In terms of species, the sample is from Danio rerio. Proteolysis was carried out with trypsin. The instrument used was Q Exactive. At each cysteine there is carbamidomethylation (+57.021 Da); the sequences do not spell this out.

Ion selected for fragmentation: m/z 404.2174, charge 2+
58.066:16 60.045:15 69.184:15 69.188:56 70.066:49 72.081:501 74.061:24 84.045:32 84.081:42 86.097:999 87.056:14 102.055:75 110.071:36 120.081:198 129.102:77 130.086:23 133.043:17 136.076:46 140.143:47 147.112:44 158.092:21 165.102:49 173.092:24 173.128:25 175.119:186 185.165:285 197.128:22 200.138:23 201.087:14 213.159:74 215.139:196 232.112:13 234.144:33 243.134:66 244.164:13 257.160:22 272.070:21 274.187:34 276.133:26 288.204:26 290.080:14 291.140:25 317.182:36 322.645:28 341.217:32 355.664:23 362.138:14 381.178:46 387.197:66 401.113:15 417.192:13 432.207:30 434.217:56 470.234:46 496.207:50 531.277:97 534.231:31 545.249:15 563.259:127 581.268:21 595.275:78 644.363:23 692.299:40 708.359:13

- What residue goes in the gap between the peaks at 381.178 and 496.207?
  The gap amounts to 115.029; the matching residue is aspartate (D) at residue mass 115.027.

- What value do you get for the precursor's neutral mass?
  806.420 Da, i.e. (m/z − 1.00728) × 2.

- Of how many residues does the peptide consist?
  A total of 7 residues.

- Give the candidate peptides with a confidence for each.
  1. VLVDM[Oxidation]SK	99%

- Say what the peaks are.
  m/z 60.045: Imm-S
m/z 72.081: Imm-V
m/z 84.081: Imm-K-NH3
m/z 86.097: Imm-L/I
m/z 129.102: y1-H2O
m/z 130.086: y1-NH3
m/z 147.112: y1
m/z 185.165: a2
m/z 213.159: b2
m/z 234.144: y2
m/z 317.182: y3-CH4SO
m/z 362.138: int. VDM[Oxidation]
m/z 381.178: y3
m/z 432.207: y4-CH4SO
m/z 496.207: y4
m/z 531.277: y5-CH4SO
m/z 595.275: y5
m/z 644.363: y6-CH4SO
m/z 708.359: y6

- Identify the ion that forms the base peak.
  You are looking at Imm-L/I at m/z 86.097, which corresponds to the immonium ion of leucine or isoleucine.

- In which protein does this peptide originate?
  T-complex protein 1 subunit beta (cct2, Q6PBW6), residues 83 to 89.